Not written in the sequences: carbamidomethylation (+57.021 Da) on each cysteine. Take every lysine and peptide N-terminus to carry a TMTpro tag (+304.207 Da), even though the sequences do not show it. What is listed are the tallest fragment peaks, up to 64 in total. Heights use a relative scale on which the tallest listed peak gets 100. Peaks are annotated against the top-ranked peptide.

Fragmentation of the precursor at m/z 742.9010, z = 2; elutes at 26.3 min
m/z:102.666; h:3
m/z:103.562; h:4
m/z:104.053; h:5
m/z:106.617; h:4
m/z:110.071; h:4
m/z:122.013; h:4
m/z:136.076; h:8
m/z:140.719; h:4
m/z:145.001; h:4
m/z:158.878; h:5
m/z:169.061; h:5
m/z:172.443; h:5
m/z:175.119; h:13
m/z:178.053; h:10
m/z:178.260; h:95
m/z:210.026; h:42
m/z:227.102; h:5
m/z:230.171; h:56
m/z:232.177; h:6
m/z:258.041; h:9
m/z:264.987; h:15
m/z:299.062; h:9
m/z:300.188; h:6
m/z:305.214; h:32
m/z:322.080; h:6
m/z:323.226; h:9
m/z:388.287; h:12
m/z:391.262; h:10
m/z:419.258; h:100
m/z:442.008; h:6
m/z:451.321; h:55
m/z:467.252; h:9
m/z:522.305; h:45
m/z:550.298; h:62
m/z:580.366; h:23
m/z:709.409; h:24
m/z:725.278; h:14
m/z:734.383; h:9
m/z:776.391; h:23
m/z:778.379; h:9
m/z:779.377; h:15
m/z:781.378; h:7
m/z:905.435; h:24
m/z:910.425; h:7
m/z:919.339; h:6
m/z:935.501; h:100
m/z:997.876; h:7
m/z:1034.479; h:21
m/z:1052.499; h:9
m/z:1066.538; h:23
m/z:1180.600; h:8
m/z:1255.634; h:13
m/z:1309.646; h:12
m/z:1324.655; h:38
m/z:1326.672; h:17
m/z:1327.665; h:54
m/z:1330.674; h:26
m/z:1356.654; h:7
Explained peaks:
imm. M 104.053
PE internal 227.102
cleaved tag 305.214
a1 391.262
b1 419.258
y1 451.321
a2 522.305
b2 550.298
y2 580.366
y3 709.409
precursor-NH3^2 734.383
b4 776.391
b5 905.435
y5 935.501
b6 1034.479
y6 1066.538
Best match: NMPEEEK
Reliability: 0.98
Molecular formula: C51[13C]14H107N11[15N]4O21S
Neutral mass: 1483.787 Da
Order not fixed by the main ion series: P3-E4

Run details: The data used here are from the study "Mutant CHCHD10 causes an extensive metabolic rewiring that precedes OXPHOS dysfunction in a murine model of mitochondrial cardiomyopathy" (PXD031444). Taxon: Mus musculus. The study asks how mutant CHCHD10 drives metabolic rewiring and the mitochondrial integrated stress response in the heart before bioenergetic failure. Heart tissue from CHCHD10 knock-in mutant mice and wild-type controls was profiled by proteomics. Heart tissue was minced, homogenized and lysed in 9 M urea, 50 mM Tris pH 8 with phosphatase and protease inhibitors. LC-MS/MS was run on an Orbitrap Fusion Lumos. Recorded for this sample: material: heart. Cleavage enzyme: trypsin. The mass spectrometer used was Orbitrap Fusion Lumos, with HCD as the fragmentation method.